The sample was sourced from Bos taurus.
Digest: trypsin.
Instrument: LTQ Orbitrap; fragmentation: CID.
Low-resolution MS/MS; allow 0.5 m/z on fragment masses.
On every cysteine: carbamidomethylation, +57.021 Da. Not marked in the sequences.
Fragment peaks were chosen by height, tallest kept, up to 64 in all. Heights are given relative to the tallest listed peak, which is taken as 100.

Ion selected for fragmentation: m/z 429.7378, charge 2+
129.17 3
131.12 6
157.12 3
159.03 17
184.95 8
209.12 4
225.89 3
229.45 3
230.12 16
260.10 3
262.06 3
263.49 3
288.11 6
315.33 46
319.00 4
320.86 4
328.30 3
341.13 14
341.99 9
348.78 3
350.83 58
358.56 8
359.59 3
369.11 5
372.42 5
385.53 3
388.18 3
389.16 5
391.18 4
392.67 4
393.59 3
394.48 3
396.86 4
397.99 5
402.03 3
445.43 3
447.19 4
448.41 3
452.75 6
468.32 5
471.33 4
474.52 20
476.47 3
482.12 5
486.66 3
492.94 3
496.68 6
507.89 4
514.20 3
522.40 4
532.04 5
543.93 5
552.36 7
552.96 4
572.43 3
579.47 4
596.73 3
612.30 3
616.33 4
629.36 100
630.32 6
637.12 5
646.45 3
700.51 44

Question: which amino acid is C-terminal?
K = lysine.

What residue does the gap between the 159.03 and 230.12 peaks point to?
Taking the difference yields 71.09, in agreement with alanine (A), residue mass 71.04.

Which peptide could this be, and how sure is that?
SAAPSANLK - 95%

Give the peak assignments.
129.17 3 ?
131.12 6 a2
157.12 3 ?
159.03 17 b2
184.95 8 ?
209.12 4 ?
225.89 3 ?
229.45 3 ?
230.12 16 b3
260.10 3 y2
262.06 3 ?
263.49 3 ?
288.11 6 ?
315.33 46 y6 2+
319.00 4 ?
320.86 4 ?
328.30 3 ?
341.13 14 ?
341.99 9 ?
348.78 3 ?
350.83 58 y7 2+
358.56 8 ?
359.59 3 ?
369.11 5 ?
372.42 5 ?
385.53 3 ?
388.18 3 ?
389.16 5 ?
391.18 4 ?
392.67 4 ?
393.59 3 ?
394.48 3 ?
396.86 4 ?
397.99 5 ?
402.03 3 ?
445.43 3 ?
447.19 4 ?
448.41 3 ?
452.75 6 ?
468.32 5 ?
471.33 4 ?
474.52 20 ?
476.47 3 ?
482.12 5 ?
486.66 3 ?
492.94 3 ?
496.68 6 ?
507.89 4 ?
514.20 3 ?
522.40 4 ?
532.04 5 ?
543.93 5 ?
552.36 7 ?
552.96 4 ?
572.43 3 ?
579.47 4 ?
596.73 3 ?
612.30 3 y6-NH3
616.33 4 ?
629.36 100 y6
630.32 6 y6 13C
637.12 5 ?
646.45 3 ?
700.51 44 y7

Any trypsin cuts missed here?
The peptide contains none.

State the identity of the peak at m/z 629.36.
The peak at m/z 629.36 comes from y6, that is, the last 6 residues (PSANLK), charge 1+.